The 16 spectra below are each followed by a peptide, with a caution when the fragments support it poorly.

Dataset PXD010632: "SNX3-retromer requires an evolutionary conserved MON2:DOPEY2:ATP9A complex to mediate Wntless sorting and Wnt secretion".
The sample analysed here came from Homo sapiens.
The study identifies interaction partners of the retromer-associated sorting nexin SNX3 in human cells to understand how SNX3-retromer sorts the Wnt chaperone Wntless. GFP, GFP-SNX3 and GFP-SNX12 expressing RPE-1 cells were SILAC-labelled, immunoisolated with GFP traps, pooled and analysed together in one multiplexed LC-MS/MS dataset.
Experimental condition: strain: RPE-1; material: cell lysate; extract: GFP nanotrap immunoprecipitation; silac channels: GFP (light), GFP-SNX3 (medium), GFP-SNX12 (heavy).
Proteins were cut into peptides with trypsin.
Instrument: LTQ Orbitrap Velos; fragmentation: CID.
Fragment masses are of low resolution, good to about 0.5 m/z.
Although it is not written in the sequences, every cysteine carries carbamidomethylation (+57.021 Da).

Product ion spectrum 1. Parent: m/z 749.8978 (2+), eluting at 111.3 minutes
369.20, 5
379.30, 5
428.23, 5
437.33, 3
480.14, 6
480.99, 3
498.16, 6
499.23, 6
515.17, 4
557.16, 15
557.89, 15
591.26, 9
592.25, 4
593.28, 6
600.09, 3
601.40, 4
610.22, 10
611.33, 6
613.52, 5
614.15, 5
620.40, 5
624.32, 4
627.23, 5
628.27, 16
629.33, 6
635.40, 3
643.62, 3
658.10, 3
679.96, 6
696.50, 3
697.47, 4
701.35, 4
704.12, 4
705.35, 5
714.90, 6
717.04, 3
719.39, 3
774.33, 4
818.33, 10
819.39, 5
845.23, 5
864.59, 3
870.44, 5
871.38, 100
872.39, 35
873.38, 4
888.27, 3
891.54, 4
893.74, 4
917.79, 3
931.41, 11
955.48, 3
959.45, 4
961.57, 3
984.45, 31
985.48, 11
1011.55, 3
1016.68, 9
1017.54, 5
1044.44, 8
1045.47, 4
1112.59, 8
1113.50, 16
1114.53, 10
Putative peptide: GSELQLPFQACLK[+8.0142] (almost certain)
Calculated monoisotopic mass: 1497.7741 Da | Bonds covered: 7 of 12 | Measured neutral mass: 1497.781 Da
Annotated peaks: b4-H2O at 369.20; y3 at 428.23; b5-NH3 at 498.16; y4 at 499.23; b5 at 515.17; y9^2+ at 557.16; y5-NH3 or b6-H2O at 610.22; y5 at 627.23; b6 at 628.27; b6 iso1 at 629.33; y6 at 774.33; y7 at 871.38; y8 at 984.45; y8 iso1 at 985.48; y9 at 1112.59

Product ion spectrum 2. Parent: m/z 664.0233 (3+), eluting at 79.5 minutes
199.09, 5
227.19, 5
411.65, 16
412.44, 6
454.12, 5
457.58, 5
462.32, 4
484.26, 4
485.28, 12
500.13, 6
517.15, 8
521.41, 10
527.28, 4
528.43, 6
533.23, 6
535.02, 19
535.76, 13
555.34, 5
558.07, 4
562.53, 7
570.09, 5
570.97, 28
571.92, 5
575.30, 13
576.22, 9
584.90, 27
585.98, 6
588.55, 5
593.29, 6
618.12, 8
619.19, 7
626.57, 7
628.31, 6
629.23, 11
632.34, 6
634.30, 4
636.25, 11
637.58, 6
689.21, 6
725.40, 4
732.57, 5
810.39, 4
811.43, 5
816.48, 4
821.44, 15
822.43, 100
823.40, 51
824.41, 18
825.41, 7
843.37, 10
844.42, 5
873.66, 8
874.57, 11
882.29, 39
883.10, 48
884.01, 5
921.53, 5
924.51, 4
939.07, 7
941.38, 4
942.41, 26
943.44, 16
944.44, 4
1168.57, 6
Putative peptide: LIGNESK[+4.0251]GEHVPGFCLPK[+4.0251] (more likely than not)
Measured neutral mass: 1989.048 Da
Annotated peaks: a2 at 199.09; b2 at 227.19; y7^2+ at 411.65; y4 at 521.41; b5 at 527.28; b10^2+ at 535.76; b11^2+ at 584.90; y6 at 725.40; y13^2+ at 732.57; y7 at 822.43; y7 iso1 at 823.40; y16^2+ at 882.29; y8 at 921.53; y17^2+ at 939.07; b11 at 1168.57

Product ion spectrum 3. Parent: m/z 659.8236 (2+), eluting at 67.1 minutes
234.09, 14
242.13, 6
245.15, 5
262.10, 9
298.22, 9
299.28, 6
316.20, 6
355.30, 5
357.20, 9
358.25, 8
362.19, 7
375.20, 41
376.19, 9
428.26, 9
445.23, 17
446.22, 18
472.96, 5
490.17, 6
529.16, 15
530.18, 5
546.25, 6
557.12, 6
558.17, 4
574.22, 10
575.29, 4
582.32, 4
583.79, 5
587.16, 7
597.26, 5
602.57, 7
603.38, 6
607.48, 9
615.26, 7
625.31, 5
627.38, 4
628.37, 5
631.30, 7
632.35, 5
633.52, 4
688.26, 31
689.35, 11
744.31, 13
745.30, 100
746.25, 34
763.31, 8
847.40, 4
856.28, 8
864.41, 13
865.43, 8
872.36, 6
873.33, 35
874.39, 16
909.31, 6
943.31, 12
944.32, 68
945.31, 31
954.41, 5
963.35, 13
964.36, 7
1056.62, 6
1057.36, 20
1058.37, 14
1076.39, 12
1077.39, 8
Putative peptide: NFIAQGPYENR[+10.0083] (almost certain)
Calculated monoisotopic mass: 1317.6341 Da | Bonds covered: 5 of 10 | Measured neutral mass: 1317.633 Da
Annotated peaks: a2 at 234.09; b2-NH3 at 245.15; b2 at 262.10; b3-H2O at 357.20; b3 at 375.20; b3 iso1 at 376.19; b4 at 446.22; y9^2+ at 529.16; a5 at 546.25; b5-NH3 at 557.12; b5 at 574.22; b5 iso1 at 575.29; b6 at 631.30; y5 at 688.26; y5 iso1 at 689.35; y6 at 745.30; y6 iso1 at 746.25; y7-NH3 at 856.28; y7 at 873.33; y8 at 944.32; y8 iso1 at 945.31; y9 at 1057.36; y9 iso1 at 1058.37

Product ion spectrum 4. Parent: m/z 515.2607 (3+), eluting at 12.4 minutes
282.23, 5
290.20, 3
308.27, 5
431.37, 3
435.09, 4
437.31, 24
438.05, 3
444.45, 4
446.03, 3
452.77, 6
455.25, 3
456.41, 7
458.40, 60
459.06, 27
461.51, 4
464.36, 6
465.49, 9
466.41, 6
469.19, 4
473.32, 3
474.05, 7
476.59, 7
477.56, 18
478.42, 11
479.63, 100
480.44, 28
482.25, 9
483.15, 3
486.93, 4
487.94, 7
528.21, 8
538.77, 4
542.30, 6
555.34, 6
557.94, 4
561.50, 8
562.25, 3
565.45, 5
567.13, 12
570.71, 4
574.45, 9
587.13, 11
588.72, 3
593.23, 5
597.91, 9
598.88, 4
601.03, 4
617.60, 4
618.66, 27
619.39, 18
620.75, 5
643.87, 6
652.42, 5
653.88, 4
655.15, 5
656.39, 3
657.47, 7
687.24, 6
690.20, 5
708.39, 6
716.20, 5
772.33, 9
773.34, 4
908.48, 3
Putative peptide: LGHAEQK[+8.0142]DEM[+15.9949]VPR[+10.0083] (highly likely)
Calculated monoisotopic mass: 1542.7579 Da | Bonds covered: 6 of 12 | Measured neutral mass: 1542.760 Da
Annotated peaks: y2 at 282.23; b3 at 308.27; y11^3+ at 458.40; y12^3+ at 477.56; y4 at 528.21; y9-H2O^2+ at 574.45; y10^2+ at 618.66; y6 or b7 at 772.33; y7 at 908.48

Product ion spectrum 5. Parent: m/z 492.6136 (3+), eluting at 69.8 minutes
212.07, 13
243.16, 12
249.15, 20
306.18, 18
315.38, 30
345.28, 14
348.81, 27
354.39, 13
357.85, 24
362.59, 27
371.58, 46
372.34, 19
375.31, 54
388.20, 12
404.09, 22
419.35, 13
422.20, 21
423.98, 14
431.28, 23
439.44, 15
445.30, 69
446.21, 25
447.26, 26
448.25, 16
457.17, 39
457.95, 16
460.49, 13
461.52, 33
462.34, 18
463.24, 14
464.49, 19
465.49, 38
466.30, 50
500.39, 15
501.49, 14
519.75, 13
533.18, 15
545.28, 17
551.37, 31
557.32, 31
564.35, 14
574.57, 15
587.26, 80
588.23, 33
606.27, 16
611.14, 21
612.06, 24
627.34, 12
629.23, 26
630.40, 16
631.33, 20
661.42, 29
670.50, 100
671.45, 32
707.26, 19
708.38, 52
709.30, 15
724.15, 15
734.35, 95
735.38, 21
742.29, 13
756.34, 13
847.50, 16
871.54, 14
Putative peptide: K[+8.0142]PEHELFLVYGK[+8.0142] (almost certain)
Calculated monoisotopic mass: 1474.8155 Da | Bonds covered: 8 of 11 | Measured neutral mass: 1474.819 Da
Annotated peaks: y2 at 212.07; b5^2+ at 315.38; b6^2+ at 371.58; y3 at 375.31; b7^2+ at 445.30; b4 at 500.39; b9^2+ at 551.37; y9^2+ at 557.32; y5 at 587.26; y5 iso1 at 588.23; b5-H2O at 611.14; b5 at 629.23; b11^2+ or y11-H2O^2+ at 661.42; y11^2+ at 670.50; y6 at 734.35; y6 iso1 at 735.38; b6 at 742.29; y7 at 847.50

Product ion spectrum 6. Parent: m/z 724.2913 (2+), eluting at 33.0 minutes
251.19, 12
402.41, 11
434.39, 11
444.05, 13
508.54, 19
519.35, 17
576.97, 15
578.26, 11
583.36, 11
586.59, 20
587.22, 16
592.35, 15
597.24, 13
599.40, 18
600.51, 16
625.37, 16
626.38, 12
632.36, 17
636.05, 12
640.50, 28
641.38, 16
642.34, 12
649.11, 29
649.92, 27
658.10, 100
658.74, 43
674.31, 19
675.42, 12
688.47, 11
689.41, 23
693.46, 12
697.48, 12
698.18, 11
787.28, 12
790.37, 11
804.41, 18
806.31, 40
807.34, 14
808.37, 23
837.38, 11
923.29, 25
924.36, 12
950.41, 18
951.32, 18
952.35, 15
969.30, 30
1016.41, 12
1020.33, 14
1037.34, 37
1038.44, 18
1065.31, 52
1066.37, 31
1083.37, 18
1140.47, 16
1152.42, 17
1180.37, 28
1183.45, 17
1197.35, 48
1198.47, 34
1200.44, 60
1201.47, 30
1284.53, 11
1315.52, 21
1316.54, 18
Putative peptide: YSGGNYR[+10.0083]DNYDN (almost certain)
Calculated monoisotopic mass: 1446.5676 Da | Bonds covered: 11 of 11 | Measured neutral mass: 1446.568 Da
Annotated peaks: b2 at 251.19; b9^2+ at 519.35; y10^2+ at 599.40; b11^2+ at 658.10; b7-H2O at 790.37; y6 at 806.31; y6 iso1 at 807.34; b7 at 808.37; b8 at 923.29; b8 iso1 at 924.36; y7-H2O at 951.32; y7 at 969.30; b9-NH3 at 1020.33; b9 at 1037.34; b9 iso1 at 1038.44; y8 at 1083.37; y9 at 1140.47; y10-NH3 at 1180.37; b10-NH3 at 1183.45; y10 at 1197.35; y10 iso1 at 1198.47; b10 at 1200.44; b10 iso1 at 1201.47; y11 at 1284.53; b11 at 1315.52; b11 iso1 at 1316.54

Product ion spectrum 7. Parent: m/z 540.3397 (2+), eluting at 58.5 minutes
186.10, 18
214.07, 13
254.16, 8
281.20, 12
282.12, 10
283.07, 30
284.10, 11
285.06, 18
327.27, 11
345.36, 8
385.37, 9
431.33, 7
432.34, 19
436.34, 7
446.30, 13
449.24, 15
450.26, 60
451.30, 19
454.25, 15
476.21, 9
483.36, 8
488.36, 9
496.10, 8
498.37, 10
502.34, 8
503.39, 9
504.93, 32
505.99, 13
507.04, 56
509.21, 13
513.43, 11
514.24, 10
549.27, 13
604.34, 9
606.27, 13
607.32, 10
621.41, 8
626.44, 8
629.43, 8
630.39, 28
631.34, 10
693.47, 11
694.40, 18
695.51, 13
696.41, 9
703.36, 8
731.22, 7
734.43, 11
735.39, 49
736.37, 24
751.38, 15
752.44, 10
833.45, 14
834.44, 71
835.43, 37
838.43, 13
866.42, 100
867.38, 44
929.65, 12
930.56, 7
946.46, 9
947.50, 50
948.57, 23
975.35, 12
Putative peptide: K[+4.0251]LVWVPSDK[+4.0251] (almost certain)
Calculated monoisotopic mass: 1078.6626 Da | Bonds covered: 5 of 8 | Measured neutral mass: 1078.665 Da
Annotated peaks: b3-H2O at 327.27; b3 at 345.36; y4 at 450.26; y4 iso1 at 451.30; y5 at 549.27; b5 at 630.39; b5 iso1 at 631.34; y6 at 735.39; y6 iso1 at 736.37; y7 at 834.44; y7 iso1 at 835.43; y8 at 947.50; y8 iso1 at 948.57

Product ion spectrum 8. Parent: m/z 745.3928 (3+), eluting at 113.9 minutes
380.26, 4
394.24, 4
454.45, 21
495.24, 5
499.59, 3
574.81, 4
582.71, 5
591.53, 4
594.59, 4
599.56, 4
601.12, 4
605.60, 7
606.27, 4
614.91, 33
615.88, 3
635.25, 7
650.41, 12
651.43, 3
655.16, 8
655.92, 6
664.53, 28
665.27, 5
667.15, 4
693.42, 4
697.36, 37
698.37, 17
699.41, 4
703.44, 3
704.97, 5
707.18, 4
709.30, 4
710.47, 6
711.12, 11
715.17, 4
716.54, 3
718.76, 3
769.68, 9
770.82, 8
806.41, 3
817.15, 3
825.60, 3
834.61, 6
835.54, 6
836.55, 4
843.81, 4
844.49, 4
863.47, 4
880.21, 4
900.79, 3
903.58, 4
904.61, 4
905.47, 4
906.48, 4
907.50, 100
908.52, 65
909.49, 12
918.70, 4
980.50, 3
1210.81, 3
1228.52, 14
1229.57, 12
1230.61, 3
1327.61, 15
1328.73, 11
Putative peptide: GLHVVEVTYDDVPIPNSPFK[+8.0142] (highly likely)
Calculated monoisotopic mass: 2233.1510 Da | Bonds covered: 5 of 19 | Measured neutral mass: 2233.157 Da
Annotated peaks: y8^2+ at 454.45; b11^2+ at 614.91; b6 at 635.25; b12-H2O^2+ at 655.16; b12^2+ at 664.53; y6 at 697.36; y6 iso1 at 698.37; b14^2+ at 769.68; b8 at 835.54; b8 iso1 at 836.55; y8 at 907.50; y8 iso1 at 908.52; b9-H2O at 980.50; b11 at 1228.52; b11 iso1 at 1229.57; b12 at 1327.61; b12 iso1 at 1328.73

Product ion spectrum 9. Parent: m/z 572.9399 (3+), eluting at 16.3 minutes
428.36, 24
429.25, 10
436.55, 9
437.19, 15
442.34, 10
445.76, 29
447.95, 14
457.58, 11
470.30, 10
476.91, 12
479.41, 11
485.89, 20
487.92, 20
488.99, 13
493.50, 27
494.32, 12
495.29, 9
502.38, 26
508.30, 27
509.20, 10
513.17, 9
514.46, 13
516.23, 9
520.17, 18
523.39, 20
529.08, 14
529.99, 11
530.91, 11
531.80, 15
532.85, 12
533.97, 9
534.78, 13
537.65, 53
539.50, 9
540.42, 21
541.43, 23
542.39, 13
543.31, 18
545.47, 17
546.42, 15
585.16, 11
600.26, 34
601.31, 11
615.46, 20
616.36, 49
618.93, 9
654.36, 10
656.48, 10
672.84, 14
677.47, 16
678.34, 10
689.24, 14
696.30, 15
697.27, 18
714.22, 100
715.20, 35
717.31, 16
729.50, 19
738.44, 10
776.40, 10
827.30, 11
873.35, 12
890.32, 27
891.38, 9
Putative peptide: NPK[+8.0142]DPESNINSDNEK[+8.0142] (almost certain)
Calculated monoisotopic mass: 1715.7933 Da | Bonds covered: 7 of 14 | Measured neutral mass: 1715.798 Da
Annotated peaks: b8^2+ at 445.76; b9^2+ at 502.38; y4 at 513.17; y5 at 600.26; y5 iso1 at 601.31; b6 at 689.24; y6 at 714.22; y6 iso1 at 715.20; b13^2+ at 717.31; b7 at 776.40; y7 at 827.30; b8 at 890.32; b8 iso1 at 891.38

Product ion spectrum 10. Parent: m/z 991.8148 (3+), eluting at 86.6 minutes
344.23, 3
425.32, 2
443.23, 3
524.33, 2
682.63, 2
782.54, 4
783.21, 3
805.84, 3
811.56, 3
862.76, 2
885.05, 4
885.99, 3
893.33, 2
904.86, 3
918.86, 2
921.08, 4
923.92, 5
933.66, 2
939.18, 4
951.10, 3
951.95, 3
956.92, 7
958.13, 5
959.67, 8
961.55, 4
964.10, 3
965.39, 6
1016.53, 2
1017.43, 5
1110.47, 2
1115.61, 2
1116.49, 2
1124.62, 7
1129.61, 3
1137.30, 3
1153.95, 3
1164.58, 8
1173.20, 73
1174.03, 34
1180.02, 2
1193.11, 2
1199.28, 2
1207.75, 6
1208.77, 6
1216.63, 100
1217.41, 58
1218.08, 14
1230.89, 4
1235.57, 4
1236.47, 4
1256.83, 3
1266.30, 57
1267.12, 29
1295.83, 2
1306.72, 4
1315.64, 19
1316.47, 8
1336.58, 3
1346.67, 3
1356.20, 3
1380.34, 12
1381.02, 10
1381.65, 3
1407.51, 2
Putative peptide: TLEVVSPSQSVTGSAGHTPYYQSPTDEK[+8.0142] (highly likely)
Calculated monoisotopic mass: 2972.4131 Da | Bonds covered: 9 of 27 | Measured neutral mass: 2972.423 Da
Annotated peaks: b3 at 344.23; b4-H2O at 425.32; b4 at 443.23; b5-H2O at 524.33; y17^2+ at 923.92; y21^2+ at 1124.62; y22^2+ at 1173.20; y23^2+ at 1216.63; y10 at 1235.57; y10 iso1 at 1236.47; y24^2+ at 1266.30; y25^2+ at 1315.64; y11 at 1336.58; y26^2+ at 1380.34

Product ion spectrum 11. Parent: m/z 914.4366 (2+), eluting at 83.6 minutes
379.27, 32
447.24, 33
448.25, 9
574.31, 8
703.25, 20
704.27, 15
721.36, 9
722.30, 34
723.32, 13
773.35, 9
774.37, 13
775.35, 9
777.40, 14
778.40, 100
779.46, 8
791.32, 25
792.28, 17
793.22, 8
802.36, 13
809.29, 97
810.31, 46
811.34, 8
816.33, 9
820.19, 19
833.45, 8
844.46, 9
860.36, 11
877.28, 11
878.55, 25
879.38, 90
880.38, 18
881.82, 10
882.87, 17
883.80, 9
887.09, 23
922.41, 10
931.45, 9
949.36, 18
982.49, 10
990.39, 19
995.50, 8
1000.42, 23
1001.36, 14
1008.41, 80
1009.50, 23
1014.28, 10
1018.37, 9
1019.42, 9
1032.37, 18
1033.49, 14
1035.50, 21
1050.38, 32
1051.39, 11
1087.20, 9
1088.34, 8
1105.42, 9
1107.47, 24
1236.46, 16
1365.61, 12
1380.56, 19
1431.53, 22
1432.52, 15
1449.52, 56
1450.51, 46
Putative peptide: SFEVEEVETPNSTPPR[+10.0083] (highly likely)
Calculated monoisotopic mass: 1826.8562 Da | Bonds covered: 7 of 15 | Measured neutral mass: 1826.859 Da
Annotated peaks: y3 at 379.27; b6-H2O at 703.25; b6 at 721.36; y7 at 778.40; y7 iso1 at 779.46; b7-H2O at 802.36; b7 at 820.19; y8 at 879.38; y8 iso1 at 880.38; b8 at 949.36; y9-H2O at 990.39; y9 at 1008.41; y9 iso1 at 1009.50; b9-H2O at 1032.37; b9-H2O iso1 at 1033.49; b9 at 1050.38; b9 iso1 at 1051.39; y10 at 1107.47; y11 at 1236.46; y12 at 1365.61; b13-H2O at 1431.53; b13 at 1449.52; b13 iso1 at 1450.51

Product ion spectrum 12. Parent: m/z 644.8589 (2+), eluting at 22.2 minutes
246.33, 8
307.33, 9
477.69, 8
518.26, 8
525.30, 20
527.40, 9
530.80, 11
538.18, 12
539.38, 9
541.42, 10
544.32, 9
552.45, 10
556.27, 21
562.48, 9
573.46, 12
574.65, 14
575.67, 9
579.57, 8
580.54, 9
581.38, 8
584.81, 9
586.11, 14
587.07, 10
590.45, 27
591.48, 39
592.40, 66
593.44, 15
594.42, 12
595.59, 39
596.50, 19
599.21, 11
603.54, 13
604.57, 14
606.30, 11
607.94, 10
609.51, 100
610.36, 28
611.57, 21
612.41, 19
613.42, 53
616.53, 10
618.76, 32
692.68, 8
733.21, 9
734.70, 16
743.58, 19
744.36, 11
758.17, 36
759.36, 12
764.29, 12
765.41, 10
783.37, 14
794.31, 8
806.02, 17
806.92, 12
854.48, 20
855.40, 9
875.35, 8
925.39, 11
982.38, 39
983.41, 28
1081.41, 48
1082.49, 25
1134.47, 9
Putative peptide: AK[+8.0142]VGAAEEELQK[+8.0142] (almost certain)
Calculated monoisotopic mass: 1287.7005 Da | Bonds covered: 8 of 11 | Measured neutral mass: 1287.703 Da
Annotated peaks: b3 at 307.33; y4 at 525.30; y10^2+ at 541.42; y11^2+ at 609.51; b8 at 764.29; y6 at 783.37; y7 at 854.48; y7 iso1 at 855.40; b9-H2O at 875.35; y8 at 925.39; y9 at 982.38; y9 iso1 at 983.41; y10 at 1081.41; y10 iso1 at 1082.49; b11 at 1134.47

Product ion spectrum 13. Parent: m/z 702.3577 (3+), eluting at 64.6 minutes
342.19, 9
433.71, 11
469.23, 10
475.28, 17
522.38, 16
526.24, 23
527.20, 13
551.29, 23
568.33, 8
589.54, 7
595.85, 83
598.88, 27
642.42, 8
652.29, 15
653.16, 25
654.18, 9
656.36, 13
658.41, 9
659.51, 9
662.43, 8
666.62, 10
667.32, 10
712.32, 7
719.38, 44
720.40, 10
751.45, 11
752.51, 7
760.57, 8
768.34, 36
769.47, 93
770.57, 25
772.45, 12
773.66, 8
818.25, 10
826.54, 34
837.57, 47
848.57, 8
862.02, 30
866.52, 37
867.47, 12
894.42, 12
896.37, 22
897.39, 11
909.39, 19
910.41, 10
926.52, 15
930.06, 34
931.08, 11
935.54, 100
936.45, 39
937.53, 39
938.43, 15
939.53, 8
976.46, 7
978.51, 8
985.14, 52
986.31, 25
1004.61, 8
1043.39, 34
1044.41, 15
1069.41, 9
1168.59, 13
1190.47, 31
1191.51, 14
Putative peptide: K[+8.0142]VFANPEDCVAFGK[+8.0142]GENAK[+8.0142] (almost certain)
Calculated monoisotopic mass: 2104.0474 Da | Bonds covered: 14 of 18 | Measured neutral mass: 2104.051 Da
Annotated peaks: y8^2+ at 433.71; y4 at 469.23; y5 at 526.24; b5-NH3 or y15^3+ at 551.29; b5 at 568.33; y11^2+ at 598.88; y12^2+ at 656.36; y6 at 662.43; y7 at 719.38; y7 iso1 at 720.40; y14^2+ at 769.47; y15^2+ at 826.54; y16^2+ at 862.02; y8 at 866.52; y8 iso1 at 867.47; b8 at 909.39; b8 iso1 at 910.41; y17-H2O^2+ at 926.52; y17^2+ at 935.54; y9 at 937.53; y9 iso1 at 938.43; y18^2+ at 985.14; b9 at 1069.41; b10 at 1168.59

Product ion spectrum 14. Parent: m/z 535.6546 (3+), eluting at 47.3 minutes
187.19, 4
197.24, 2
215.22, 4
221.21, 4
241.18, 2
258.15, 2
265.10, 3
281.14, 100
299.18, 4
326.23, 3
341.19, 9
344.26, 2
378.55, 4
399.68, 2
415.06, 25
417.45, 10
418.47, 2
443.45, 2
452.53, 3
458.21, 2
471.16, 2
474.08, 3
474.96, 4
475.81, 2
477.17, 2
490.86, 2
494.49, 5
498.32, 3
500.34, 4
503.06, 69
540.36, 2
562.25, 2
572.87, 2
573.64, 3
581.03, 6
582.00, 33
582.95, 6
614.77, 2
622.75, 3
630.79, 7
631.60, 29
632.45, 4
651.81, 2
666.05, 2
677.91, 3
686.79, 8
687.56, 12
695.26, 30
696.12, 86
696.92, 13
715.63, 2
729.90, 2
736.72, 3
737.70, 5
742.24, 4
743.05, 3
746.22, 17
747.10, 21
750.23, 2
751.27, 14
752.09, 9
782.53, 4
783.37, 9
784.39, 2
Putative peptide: LTEVLTDSHVK[+4.0251]VQK[+4.0251] (almost certain)
Calculated monoisotopic mass: 1603.9385 Da | Bonds covered: 5 of 13 | Measured neutral mass: 1603.942 Da
Annotated peaks: a2 at 187.19; b2 at 215.22; b3-H2O at 326.23; y7^2+ at 417.45; y8^2+ at 474.96; y10^2+ at 582.00; y11^2+ at 631.60; y12^2+ at 696.12; y13^2+ or y6 at 746.22

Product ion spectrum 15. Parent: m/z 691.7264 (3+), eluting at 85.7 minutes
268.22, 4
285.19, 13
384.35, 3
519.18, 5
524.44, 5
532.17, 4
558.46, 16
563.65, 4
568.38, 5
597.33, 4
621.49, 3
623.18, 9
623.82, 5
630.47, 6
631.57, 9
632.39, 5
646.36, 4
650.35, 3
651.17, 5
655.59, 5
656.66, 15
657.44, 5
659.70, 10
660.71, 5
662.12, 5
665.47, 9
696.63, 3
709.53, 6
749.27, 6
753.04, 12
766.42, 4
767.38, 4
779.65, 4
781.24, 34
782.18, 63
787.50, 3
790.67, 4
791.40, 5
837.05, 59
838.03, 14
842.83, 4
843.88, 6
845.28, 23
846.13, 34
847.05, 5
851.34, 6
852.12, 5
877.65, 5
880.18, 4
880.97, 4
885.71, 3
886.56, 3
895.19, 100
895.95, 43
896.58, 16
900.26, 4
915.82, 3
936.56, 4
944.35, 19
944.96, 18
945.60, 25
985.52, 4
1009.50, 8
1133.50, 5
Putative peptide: NAVVQGLEQPHGLVVHPLR[+10.0083] (almost certain)
Calculated monoisotopic mass: 2072.1519 Da | Bonds covered: 8 of 18 | Measured neutral mass: 2072.157 Da
Annotated peaks: b3-NH3 at 268.22; b3 at 285.19; b4 at 384.35; y15-H2O^3+ or y15-NH3^3+ at 558.46; y5 at 631.57; b7-NH3 at 665.47; y12^2+ at 696.63; y13^2+ at 753.04; y14^2+ at 781.24; y7 at 843.88; y16^2+ at 895.19; y17^2+ at 944.96

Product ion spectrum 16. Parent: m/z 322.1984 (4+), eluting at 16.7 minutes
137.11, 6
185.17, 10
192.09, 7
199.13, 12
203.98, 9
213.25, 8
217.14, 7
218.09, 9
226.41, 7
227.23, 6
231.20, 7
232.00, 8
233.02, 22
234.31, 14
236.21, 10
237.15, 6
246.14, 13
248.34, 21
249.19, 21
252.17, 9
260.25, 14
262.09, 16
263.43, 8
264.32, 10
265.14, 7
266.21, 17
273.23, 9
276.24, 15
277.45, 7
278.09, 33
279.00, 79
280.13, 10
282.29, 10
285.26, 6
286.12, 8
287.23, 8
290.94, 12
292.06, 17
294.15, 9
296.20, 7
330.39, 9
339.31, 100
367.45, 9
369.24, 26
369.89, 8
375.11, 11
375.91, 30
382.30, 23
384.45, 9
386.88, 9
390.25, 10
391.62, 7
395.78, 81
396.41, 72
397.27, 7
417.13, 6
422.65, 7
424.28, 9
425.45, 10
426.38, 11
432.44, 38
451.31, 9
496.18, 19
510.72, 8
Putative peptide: VR[+10.0083]TELADK[+8.0142]VTK[+8.0142] (highly likely)
Calculated monoisotopic mass: 1284.7612 Da | Bonds covered: 2 of 10 | Measured neutral mass: 1284.764 Da
Annotated peaks: y1-H2O at 137.11; b2 at 266.21; y6^2+ or a3 at 339.31; y7^2+ at 395.78; b4 at 496.18